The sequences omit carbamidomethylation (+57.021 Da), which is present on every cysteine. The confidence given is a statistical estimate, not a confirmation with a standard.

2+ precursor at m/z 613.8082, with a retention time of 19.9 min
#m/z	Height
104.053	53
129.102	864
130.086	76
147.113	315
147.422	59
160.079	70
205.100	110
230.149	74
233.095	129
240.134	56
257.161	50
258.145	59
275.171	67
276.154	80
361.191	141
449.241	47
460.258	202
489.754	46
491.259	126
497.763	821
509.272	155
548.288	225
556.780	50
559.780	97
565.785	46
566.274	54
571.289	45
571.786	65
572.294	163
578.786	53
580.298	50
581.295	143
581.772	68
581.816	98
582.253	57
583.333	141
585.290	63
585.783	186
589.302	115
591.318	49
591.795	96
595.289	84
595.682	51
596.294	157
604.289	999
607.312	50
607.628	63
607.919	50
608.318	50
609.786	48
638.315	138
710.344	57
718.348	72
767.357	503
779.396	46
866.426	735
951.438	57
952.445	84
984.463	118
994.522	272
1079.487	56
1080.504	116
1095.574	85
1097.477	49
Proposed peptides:
1) MTKVEESFQK | near certain
PTMs: none | Molecular formula: C53H87N13O18S | Calculated mass: 1225.6013 Da | Precursor mass error: +0.5 ppm | Bond coverage: 8 of 9 | Order taken from the database: S7-F8
Ion assignments: 129.102 [y_1-H2O], 497.763 [y_8++], 866.426 [y_7], 767.357 [y_6], 147.113 [y_1], 994.522 [y_8], 548.288 [y_9++], 460.258 [b_4], 509.272 [y_4], 361.191 [b_3], 638.315 [y_5], 233.095 [b_2], 491.259 [y_4-H2O], 1080.504 [b_9], 589.302 [b_5], 205.100 [a_2], 1095.574 [y_9], 952.445 [b_8], 130.086 [y_1-NH3], 230.149 [TK internal], 718.348 [b_6], 275.171 [y_2], 258.145 [y_2-NH3], 104.053 [immonium M], 257.161 [y_2-H2O], 571.289 [b_5-H2O]

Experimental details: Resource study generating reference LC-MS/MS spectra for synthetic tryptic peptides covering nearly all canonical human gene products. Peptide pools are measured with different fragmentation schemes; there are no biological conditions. Conditions of this sample: run type: standard. Fragmentation by HCD. The sample consists of synthetic peptides.